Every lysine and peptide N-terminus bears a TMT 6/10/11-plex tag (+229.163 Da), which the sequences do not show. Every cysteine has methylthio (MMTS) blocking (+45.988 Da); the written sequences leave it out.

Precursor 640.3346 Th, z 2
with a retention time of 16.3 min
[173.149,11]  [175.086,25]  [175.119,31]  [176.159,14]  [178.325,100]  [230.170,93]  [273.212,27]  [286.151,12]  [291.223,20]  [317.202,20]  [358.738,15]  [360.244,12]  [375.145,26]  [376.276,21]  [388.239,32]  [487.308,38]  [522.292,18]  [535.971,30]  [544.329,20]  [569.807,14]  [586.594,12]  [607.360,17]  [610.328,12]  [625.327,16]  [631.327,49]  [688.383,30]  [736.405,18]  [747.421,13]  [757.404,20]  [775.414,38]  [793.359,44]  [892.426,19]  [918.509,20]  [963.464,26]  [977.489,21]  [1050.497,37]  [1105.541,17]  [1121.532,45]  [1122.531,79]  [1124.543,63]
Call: SAVGSGSW(ox)QR
Probability: 90%
Other candidates: -
Mods: oxidation on W8
Elemental formula: C51[13C]4H87N16[15N]O18
Theoretical neutral mass: 1278.6520 Da
Precursor error: +2.1 ppm
Matched intensity: 46%
Cleavages seen: 8 of 9
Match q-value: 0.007
Organism: Mus musculus
Measured neutral mass: 1278.655 Da
Order not fixed by the main ion series: S5-G6
Interpreted peaks:
175.119  y1
793.359  y7
892.426  y8
963.464  y9
317.202  b1
388.239  b2
487.308  b3
544.329  b4
688.383  b6
775.414  b7
977.489  b8
1105.541  b9
286.151  y2-NH3
757.404  b7-H2O
360.244  a2
747.421  a7
631.327  precursor-H2O++
230.170  tag ion

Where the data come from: The biological material was derived from Mus musculus. Sample details: strain: C57BL/6J; material: quadriceps muscle; extract: TiO2 phosphopeptide enrichment (acetyl-lysine flow-through); sex: male; mixed groups: young, aged, aged + Corylin, pooled reference. Proteins were cut into peptides with trypsin. Data acquired on Orbitrap Fusion Lumos.